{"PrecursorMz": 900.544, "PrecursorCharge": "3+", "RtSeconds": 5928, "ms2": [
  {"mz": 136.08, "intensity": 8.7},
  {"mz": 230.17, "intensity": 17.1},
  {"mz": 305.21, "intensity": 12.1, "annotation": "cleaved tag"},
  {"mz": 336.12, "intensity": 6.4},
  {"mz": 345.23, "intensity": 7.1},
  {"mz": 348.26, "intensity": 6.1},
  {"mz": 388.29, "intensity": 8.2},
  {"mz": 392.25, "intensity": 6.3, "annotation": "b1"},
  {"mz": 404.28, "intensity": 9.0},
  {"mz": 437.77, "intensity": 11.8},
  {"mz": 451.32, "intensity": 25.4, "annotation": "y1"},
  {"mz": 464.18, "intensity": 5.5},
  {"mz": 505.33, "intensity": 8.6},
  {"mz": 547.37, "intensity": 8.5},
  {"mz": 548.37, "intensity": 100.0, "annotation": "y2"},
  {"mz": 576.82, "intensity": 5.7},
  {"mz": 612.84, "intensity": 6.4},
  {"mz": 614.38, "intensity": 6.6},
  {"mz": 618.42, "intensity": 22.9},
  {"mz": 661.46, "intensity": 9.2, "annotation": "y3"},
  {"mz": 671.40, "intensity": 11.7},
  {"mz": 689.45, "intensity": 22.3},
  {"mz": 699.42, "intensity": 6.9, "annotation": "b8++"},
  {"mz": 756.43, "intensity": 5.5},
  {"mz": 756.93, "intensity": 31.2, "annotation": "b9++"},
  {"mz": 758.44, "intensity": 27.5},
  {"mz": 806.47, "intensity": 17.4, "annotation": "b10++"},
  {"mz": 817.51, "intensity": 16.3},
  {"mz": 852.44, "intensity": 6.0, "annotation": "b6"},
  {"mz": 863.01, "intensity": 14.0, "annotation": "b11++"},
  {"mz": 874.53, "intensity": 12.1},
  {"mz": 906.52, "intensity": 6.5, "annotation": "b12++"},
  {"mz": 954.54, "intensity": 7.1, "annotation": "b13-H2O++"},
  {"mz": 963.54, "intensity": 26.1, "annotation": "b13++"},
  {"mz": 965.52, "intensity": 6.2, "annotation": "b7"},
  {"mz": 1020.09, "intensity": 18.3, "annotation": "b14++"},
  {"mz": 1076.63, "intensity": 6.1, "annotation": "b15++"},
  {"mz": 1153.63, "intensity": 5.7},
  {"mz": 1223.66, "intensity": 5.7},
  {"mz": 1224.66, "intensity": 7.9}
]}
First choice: (tmtpro)-SASSTNLK(tmtpro)DVLSNLIPK(tmtpro)
Match probability: 0.99
Cleavages seen: 12 of 16 | Source protein: Citrate synthase, mitochondrial (Cs, Q9CZU6) | Protein's organism: Mus musculus | Observed mass: 2698.610 Da | Specificity: one end was not made by the enzyme | Order not shown by the fragments: A2-N6

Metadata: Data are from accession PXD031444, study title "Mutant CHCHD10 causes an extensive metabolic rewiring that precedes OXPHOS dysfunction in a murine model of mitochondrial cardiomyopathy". Sample origin: Mus musculus. Experimental condition: material: heart. The peptides come from proteins digested with trypsin. Tandem mass spectra were obtained on Orbitrap Fusion Lumos by means of HCD fragmentation.